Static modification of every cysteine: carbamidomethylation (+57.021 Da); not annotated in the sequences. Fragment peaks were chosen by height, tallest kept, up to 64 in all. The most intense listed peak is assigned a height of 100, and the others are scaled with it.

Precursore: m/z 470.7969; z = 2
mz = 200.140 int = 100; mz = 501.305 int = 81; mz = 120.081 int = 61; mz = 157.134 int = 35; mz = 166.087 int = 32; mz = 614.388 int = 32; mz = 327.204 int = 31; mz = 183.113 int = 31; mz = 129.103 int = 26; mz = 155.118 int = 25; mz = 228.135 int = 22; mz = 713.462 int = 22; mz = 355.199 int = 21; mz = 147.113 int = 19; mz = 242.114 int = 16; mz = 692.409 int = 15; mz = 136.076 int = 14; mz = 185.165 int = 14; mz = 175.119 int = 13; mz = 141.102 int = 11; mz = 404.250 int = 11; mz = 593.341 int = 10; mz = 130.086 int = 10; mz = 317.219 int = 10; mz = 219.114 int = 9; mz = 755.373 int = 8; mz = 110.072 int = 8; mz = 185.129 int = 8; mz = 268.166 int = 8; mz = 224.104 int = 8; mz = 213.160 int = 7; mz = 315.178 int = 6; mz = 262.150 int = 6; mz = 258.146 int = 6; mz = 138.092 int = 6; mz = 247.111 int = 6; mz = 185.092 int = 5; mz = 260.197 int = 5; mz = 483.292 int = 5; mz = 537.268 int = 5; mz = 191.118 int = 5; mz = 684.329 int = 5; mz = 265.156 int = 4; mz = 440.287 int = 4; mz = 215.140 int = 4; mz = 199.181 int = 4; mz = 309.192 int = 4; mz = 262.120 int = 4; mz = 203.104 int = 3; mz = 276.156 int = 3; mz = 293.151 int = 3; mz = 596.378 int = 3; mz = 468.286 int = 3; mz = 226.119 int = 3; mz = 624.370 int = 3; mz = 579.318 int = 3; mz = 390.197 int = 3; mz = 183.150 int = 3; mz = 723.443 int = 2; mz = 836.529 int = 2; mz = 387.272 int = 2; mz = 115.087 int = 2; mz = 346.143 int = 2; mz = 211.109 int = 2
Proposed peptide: NLVLPSGLK
Reliability: confident, 99%
Mods: none
Formula: C43H77N11O12
Calculated monoisotopic mass: 939.5753 Da
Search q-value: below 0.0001
Assigned peaks: a2 200.140; y5 501.305; y6 614.388; b3 327.204; y1-H2O 129.103; b2 228.135; y7 713.462; internal-LPSG 355.199; y1 147.113; internal-PSG 242.114; internal-LV-CO 185.165; y4 404.250; y1-NH3 130.086; y3 317.219; internal-PSG-H2O 224.104; internal-LV 213.160; internal-SGL 258.146; internal-PS 185.092; y2 260.197; y5-H2O 483.292; b4 440.287; b3-H2O 309.192; y6-H2O 596.378; b6 624.370; b2-NH3 211.109

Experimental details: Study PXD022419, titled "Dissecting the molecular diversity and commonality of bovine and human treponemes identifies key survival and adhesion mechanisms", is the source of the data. Conditions of this sample: material: cell pellet. Proteolytic enzyme: trypsin. Instrument = Q Exactive.